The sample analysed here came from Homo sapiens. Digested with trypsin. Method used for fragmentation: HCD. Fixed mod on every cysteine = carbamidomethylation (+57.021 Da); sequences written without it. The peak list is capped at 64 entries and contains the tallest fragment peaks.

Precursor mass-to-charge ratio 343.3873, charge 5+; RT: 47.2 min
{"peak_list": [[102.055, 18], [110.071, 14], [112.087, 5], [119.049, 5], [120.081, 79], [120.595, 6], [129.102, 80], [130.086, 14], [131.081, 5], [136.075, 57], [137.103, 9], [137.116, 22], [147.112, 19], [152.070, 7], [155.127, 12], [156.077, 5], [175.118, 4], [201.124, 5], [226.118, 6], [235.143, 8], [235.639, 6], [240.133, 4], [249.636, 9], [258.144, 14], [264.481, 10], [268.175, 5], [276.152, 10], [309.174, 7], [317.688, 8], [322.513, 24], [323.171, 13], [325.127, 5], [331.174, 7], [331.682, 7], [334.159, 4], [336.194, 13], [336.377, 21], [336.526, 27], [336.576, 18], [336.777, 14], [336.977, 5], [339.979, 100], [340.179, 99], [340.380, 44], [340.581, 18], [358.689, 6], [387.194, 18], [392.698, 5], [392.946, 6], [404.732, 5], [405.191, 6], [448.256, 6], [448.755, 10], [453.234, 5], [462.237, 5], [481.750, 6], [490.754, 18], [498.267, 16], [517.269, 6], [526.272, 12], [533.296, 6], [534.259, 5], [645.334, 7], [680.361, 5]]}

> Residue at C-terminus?
Lysine, i.e. K.

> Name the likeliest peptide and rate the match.
KRTEFAGDKFKEEK (confident, 99%)

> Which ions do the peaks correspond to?
102.055 (E immonium), 112.087 (R-NH3 immonium), 120.081 (F immonium), 129.102 (y1-H2O), 130.086 (y1-NH3), 147.112 (y1), 249.636 (b4-NH3++), 258.144 (y2-H2O), 268.175 (b2-NH3), 276.152 (y2), 323.171 (b5-NH3++), 331.682 (b5++), 339.979 (prec-NH3^5), 340.179 (prec-NH3^5 M+1), 340.380 (prec-NH3^5 M+2), 340.581 (prec-NH3^5 M+3), 358.689 (b6-NH3++), 387.194 (y3-H2O), 404.732 (y6++), 405.191 (y3), 453.234 (b8++), 462.237 (y7++), 481.750 (y8-H2O++), 490.754 (y8++), 498.267 (b4-NH3), 517.269 (b9++), 526.272 (y9++), 533.296 (y4), 645.334 (b5-NH3), 680.361 (y5)

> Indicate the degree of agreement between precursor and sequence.
Expected m/z 343.3851; deviation +6.3 ppm.

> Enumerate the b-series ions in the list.
b5, b8 and b9.

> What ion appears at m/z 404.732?
You are looking at y6++ at m/z 404.732, which corresponds to the last 6 residues (KFKEEK), charge 2+.

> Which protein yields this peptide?
Mitochondrial import inner membrane translocase subunit TIM44 (TIMM44, O43615), residues 209 to 222.